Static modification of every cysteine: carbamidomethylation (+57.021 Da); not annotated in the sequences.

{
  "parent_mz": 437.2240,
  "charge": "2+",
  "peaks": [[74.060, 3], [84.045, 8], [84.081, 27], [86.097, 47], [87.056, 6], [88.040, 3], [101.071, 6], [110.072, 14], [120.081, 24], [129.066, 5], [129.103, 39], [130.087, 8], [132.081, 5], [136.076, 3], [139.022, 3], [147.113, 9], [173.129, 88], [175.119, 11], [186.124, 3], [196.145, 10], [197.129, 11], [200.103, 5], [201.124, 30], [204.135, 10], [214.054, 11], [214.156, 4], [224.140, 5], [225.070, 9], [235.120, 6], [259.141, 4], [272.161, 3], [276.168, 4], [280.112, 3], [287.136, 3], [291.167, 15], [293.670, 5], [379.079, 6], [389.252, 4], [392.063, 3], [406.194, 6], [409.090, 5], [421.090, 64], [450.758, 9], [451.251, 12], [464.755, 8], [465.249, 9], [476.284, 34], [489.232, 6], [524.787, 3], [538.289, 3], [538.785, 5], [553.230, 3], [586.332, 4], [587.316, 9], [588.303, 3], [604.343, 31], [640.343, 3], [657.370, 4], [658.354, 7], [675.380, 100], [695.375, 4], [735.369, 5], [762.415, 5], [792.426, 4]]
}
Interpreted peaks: no ion series assigned
Best hit: not identified
Observed mass: 872.433 Da

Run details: Organism(s): Borreliella burgdorferi. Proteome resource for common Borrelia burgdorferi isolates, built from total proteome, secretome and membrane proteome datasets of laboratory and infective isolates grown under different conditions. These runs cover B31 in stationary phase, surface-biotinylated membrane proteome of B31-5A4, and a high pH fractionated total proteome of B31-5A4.